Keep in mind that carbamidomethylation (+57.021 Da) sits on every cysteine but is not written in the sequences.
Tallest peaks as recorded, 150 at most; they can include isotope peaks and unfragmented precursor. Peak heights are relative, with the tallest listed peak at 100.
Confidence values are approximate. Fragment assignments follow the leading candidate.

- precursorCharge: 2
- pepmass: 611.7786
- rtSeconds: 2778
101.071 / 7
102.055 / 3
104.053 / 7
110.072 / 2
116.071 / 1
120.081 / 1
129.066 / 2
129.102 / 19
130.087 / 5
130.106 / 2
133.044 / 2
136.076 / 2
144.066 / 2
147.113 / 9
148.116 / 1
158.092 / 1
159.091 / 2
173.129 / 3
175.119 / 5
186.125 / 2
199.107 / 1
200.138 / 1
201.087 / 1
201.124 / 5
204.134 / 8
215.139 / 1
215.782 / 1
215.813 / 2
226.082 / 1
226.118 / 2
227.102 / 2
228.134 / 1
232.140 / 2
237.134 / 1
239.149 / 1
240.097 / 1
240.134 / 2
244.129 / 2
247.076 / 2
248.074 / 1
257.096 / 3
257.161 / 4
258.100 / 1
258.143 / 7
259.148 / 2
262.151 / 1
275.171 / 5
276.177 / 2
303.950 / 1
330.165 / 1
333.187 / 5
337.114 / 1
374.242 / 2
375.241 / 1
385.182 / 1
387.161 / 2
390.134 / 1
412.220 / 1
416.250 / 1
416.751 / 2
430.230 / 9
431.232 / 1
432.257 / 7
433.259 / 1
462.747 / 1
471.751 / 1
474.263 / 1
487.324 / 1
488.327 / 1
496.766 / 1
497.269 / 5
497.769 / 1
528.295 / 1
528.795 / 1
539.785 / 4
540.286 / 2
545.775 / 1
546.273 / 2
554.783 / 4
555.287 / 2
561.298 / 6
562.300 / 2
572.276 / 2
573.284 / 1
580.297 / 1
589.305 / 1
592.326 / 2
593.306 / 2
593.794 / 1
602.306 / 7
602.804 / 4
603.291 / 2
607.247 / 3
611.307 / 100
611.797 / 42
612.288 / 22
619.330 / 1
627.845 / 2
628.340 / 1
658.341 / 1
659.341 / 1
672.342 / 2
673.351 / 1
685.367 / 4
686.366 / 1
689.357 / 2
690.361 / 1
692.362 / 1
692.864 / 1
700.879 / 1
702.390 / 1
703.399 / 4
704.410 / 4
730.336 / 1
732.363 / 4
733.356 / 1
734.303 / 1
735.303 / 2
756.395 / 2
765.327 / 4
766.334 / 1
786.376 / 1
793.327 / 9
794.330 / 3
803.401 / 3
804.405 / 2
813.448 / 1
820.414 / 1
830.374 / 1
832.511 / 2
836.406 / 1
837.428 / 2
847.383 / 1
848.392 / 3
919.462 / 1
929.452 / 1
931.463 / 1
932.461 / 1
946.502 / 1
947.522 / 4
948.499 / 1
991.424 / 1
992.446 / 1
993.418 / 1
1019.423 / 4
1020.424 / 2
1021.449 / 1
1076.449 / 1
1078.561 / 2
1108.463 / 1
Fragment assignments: y1 +K (147.113) | y2 +G (204.134) | y4 +PE (430.230) | b3 +RDD (387.161) | b5 +GY (607.247) | b6 +W (793.327) | b8 +PE (1019.423) | b9 +G (1076.449) | y1-H2O (129.102) | y1-NH3 (130.087) | y2-H2O (186.125) | y4-H2O (412.220) | a6 (765.327) | a8 (991.424) | imm E (102.055) | imm Y (136.076) | imm W (159.091) | y1-H2O M+1 (130.106) | y1 M+1 (148.116) | y4 M+1 (431.232) | a6 M+1 (766.334) | b6 M+1 (794.330) | b8 M+1 (1020.424)
First choice: RDDGYWPEGK [almost certain, 99%]
Modifications: none | Monoisotopic mass: 1221.5415 Da | Precursor mass error: +1.0 ppm | Share of listed intensity explained: 19% | From protein: Scaffold attachment factor B2 (Safb2, Q80YR5) | Precursor neutral mass: 1221.543 Da | Order taken from the database: R1-D3, G4-Y5, P7-E8

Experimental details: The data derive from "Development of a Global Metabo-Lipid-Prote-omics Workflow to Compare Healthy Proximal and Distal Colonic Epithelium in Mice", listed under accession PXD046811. Taxon: Mus musculus. Recorded for this sample: genotype: wild type; health: healthy. Proteolytic enzyme: trypsin. Acquired on Q Exactive HF-X with HCD.